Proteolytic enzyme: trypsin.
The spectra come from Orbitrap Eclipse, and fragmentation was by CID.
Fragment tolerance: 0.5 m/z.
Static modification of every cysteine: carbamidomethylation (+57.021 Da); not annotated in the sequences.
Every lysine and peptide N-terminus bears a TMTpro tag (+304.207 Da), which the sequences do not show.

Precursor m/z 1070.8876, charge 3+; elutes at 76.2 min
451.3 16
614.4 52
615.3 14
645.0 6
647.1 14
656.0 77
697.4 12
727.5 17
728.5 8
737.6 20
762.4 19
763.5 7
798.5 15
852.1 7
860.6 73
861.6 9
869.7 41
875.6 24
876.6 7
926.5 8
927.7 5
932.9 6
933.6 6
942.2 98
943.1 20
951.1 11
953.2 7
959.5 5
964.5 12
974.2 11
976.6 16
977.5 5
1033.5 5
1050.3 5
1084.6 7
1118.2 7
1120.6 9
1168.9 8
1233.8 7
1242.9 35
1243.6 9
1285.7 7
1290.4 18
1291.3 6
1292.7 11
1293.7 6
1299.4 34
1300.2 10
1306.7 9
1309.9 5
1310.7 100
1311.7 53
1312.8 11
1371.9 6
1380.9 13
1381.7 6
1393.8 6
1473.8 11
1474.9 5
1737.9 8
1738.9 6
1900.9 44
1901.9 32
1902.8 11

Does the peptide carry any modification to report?
No reportable modification.

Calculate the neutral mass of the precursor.
In daltons, 3209.641, from (m/z − 1.00728) × 3.

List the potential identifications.
- NTEILTGSWSDQTYPEGTQAIYK (0.99)

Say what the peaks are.
y(1) (451.3) | y(2) (614.4) | y(2) iso1 (615.3) | y(9)^2+ (656.0) | b(10)^2+ (697.4) | y(3) (727.5) | y(3) iso1 (728.5) | y(10)^2+ (737.6) | b(4) (762.4) | b(4) iso1 (763.5) | y(4) (798.5) | y(12)^2+ (852.1) | b(13)-H2O^2+ (860.6) | b(13)^2+ (869.7) | b(5) (875.6) | b(5) iso1 (876.6) | y(5) (926.5) | y(5) iso1 (927.7) | b(14)-H2O^2+ (942.2) | b(14)^2+ (951.1) | y(14)^2+ (953.2) | b(6)-NH3 (959.5) | b(6) (976.6) | b(6) iso1 (977.5) | b(7) (1033.5) | y(7) (1084.6) | y(17)^2+ (1118.2) | b(8) (1120.6) | y(18)^2+ (1168.9) | b(20)-H2O^2+ (1233.8) | b(20)^2+ (1242.9) | b(21)-H2O^2+ (1290.4) | y(9)-H2O (1292.7) | b(21)^2+ (1299.4) | b(9) (1306.7) | y(9) (1310.7) | y(9) iso1 (1311.7) | b(22)^2+ (1380.9) | b(10) (1393.8) | y(10) (1473.8) | y(10) iso1 (1474.9) | b(13) (1737.9) | b(13) iso1 (1738.9) | b(14) (1900.9) | b(14) iso1 (1901.9)

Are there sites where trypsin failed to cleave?
No missed sites.

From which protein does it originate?
Complement factor H (CFH, P08603), residues 29 to 51.

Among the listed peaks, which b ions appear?
b4, b5, b6, b7, b8, b9, b10, b13, b14, b20, b21 and b22.

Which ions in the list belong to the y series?
y1, y2, y3, y4, y5, y7, y9, y10, y12, y14, y17 and y18.